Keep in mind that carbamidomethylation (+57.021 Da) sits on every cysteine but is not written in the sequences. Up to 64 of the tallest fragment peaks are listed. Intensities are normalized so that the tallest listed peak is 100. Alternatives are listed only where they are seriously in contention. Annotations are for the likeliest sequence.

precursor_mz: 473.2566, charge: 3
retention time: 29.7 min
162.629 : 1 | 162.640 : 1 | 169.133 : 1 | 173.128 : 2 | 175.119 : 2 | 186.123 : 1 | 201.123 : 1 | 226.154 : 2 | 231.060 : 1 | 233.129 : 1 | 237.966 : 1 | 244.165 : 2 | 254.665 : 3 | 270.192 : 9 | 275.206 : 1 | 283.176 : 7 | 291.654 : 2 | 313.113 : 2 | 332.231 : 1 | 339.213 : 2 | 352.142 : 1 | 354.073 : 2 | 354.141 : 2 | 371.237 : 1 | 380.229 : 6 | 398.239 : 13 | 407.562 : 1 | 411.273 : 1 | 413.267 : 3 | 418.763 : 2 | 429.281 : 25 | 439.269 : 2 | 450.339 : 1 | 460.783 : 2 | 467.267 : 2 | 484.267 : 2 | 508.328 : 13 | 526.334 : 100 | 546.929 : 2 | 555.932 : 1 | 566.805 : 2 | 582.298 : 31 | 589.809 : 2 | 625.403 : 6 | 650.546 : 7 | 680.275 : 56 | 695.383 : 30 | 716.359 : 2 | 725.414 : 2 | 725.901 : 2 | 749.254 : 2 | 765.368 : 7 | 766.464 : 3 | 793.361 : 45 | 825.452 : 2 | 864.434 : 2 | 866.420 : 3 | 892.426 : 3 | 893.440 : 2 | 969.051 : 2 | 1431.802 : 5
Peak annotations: internal GK = 186.123, b2 = 270.192, y2 = 275.206, internal PGK = 283.176, b5-H3PO4^2+ = 291.654, y3 = 332.231, b3-H3PO4 = 339.213, internal PPGK = 380.229, y4-H2O = 411.273, y4 = 429.281, b4-H3PO4 = 467.267, y5 = 526.334, b5-H3PO4 = 582.298, y6 = 625.403, b5 = 680.275, b6-H3PO4 = 695.383, a6 = 765.368, b6 = 793.361, a7 = 864.434, b7 = 892.426
Top candidate: RLS(+79.97)QDLVPPGKK
Confidence in the match: very high, 99%
Other possibilities: none
Modifications: phosphorylation on S3 | Elemental formula: C59H105N18O20P | Theoretical neutral mass: 1416.7490 Da | Mass error: -0.7 ppm | Intensity explained: 76% | Bonds covered: 7 of 11 | Protein match: Thyroid hormone receptor-associated protein 3-like (LOC113062377, A0A6P6LTZ8) | Position in protein: 501-512 | Neutral mass: 1416.748 Da

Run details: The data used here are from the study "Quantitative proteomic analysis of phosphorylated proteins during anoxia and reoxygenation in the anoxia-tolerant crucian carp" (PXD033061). Derived from Carassius carassius. Conditions of this sample: material: brain; extract: phosphopeptides (TiO2 enrichment). The peptides come from proteins digested with trypsin. Spectra were acquired on Q Exactive.